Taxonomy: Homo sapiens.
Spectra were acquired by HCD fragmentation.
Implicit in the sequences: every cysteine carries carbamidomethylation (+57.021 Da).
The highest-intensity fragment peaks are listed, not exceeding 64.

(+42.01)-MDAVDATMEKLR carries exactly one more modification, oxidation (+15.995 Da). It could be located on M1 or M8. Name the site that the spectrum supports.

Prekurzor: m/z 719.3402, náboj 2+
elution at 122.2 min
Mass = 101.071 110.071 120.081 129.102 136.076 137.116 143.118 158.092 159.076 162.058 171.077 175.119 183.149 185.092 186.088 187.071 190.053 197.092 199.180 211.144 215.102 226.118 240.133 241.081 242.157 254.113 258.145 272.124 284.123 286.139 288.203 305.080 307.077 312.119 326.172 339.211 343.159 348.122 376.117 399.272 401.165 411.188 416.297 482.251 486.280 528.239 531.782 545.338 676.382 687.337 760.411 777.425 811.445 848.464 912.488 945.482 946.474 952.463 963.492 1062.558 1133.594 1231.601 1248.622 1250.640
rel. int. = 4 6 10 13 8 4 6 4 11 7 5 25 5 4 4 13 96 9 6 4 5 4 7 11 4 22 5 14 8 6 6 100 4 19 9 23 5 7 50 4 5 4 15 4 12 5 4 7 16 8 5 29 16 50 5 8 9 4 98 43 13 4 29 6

b_1 at 190.053, b_2 at 305.080 and y_8 at 963.492: consistent with M1, not with M8. (+42.01)-M(+15.99)DAVDATMEKLR, with M1 as the site.

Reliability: 99%
Fragment ions:
mz,ion
175.119,y_1
288.203,y_2
416.297,y_3
545.338,y_4
676.382,y_5
777.425,y_6
848.464,y_7
963.492,y_8
482.251,y_8 2+
1062.558,y_9
531.782,y_9 2+
1133.594,y_10
1248.622,y_11
190.053,b_1
305.080,b_2
376.117,b_3
158.092,y_1-NH3
399.272,y_3-NH3
945.482,y_8-H2O
1231.601,y_11-NH3
241.081,b_2-CH4SO
312.119,b_3-CH4SO
411.188,b_4-CH4SO
162.058,a_1
348.122,a_3
687.337,p-CH4SO 2+
159.076,DA-CO internal
187.071,DA internal
215.102,VD internal
240.133,EK-H2O internal
258.145,EK internal
286.139,DAV internal
401.165,DAVD internal